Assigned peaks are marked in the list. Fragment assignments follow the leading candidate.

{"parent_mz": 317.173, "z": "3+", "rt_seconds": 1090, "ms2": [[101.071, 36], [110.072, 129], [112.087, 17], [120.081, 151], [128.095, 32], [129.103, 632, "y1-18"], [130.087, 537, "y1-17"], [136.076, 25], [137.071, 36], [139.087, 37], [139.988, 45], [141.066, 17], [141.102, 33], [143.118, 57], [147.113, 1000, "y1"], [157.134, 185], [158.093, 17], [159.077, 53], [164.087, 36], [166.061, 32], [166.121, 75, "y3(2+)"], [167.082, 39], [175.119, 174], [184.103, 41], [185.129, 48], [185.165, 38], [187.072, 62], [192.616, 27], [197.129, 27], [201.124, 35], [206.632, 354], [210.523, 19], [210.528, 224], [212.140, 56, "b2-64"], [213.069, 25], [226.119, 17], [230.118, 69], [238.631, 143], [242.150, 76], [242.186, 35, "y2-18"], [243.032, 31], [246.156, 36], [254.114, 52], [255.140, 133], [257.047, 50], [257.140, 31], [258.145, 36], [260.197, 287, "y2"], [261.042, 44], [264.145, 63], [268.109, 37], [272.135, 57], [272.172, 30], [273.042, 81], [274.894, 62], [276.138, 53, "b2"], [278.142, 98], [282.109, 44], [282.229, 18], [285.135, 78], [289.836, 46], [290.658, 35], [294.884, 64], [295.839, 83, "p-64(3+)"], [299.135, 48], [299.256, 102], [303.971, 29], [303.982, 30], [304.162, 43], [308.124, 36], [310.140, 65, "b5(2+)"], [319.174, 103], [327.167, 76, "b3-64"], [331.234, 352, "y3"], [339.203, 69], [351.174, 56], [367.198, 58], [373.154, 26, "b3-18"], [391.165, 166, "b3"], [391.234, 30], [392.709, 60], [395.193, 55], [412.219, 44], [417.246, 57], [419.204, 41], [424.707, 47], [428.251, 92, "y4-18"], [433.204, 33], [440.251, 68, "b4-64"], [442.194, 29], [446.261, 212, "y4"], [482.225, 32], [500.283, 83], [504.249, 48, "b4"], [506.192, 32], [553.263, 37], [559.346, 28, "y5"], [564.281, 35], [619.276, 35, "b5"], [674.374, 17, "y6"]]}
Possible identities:
1. M[+15.9949]KDLDAIK	very high, 99%
Explained intensity: 46%
Cleavages seen: 6 of 7
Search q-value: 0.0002
Taxon: Mus musculus
Neutral mass: 948.497 Da
Order taken from the database: M1-K2

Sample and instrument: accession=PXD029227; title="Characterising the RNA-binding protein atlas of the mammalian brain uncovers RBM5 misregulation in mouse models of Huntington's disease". Sample origin: Mus musculus. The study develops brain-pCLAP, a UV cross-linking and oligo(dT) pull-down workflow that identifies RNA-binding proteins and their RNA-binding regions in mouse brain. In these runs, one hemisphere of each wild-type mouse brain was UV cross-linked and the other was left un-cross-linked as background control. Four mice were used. Sample conditions: material: brain hemisphere dissociated cells; genotype: wild type (R6/2 littermate); treatment: UV cross-linked (254 nm); extract: oligo(dT) pull-down of RNA-bound peptides; method: Q Exactive HF, C18 nanoLC, DDA. The proteins underwent trypsin digestion. Fragmentation was done with HCD.